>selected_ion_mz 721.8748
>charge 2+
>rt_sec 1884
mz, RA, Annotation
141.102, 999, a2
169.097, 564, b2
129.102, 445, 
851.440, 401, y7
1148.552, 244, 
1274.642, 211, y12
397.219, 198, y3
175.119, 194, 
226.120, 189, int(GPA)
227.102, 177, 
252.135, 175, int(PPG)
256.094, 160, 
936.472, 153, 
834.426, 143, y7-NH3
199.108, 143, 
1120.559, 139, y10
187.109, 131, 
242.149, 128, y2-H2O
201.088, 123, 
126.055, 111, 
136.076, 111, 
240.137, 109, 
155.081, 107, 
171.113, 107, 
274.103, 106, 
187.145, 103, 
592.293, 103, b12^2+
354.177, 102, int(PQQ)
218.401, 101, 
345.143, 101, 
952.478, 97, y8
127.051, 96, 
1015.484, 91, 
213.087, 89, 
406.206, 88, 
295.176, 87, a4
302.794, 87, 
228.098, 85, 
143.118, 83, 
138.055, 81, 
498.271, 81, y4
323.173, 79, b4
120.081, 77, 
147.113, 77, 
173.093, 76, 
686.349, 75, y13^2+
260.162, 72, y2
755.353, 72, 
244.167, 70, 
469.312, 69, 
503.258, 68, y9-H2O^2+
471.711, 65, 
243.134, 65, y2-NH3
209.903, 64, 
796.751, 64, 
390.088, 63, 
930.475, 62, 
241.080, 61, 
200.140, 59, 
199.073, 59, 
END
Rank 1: APPGPATPQQTHQL - 99%
Molecular formula: C63H99N19O20
Calculated monoisotopic mass: 1441.7314 Da
Share of listed intensity explained: 48%
Cleavages seen: 8 of 13
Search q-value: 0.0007
Order taken from the database: P3-G4, P5-A6, P8-Q10, Q13-L14

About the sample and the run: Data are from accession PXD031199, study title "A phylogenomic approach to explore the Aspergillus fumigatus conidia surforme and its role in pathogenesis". Proteins were subjected to digestion with trypsin. Which instrument? Q Exactive HF.